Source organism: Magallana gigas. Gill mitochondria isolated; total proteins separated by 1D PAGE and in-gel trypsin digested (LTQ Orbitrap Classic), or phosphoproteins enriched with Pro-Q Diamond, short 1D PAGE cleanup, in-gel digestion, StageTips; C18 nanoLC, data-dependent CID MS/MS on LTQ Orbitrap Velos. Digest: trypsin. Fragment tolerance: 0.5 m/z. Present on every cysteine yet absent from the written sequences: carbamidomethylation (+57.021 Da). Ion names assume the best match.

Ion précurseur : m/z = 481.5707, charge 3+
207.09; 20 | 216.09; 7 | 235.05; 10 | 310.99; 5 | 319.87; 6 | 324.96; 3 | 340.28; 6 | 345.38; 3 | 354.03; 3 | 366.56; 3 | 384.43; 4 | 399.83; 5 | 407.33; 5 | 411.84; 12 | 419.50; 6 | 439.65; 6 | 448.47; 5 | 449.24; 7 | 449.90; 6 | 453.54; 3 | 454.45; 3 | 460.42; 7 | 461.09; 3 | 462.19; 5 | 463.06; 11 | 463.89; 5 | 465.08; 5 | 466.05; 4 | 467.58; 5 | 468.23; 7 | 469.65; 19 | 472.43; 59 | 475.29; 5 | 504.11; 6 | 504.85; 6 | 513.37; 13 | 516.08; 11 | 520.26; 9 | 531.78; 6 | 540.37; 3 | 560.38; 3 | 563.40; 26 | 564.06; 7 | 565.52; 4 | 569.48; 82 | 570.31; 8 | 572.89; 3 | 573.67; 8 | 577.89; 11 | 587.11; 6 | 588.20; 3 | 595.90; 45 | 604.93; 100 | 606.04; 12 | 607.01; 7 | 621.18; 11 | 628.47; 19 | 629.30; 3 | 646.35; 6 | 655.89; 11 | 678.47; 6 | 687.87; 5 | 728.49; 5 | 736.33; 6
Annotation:
- 407.33: y_3 +M(ox)LK
- 520.26: y_4 +I
- 621.18: y_5 +T
- 736.33: y_6 +D
- 569.48: y_9^2 +HTY
- 604.93: y_10^2 +A
- 235.05: b_2 +SF
- 411.84: b_7^2
- 595.90: y_10-H2O^2
- 207.09: a_2
Leading candidate: SFAHTYDTIM(ox)LK
Probability: 99%
Next best: nothing close
PTMs: oxidation on M10; Monoisotopic mass: 1441.6912 Da; Precursor mass error: -0.6 ppm; Explained intensity: 42%; Bond coverage: 6 of 11; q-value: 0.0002; Neutral mass: 1441.690 Da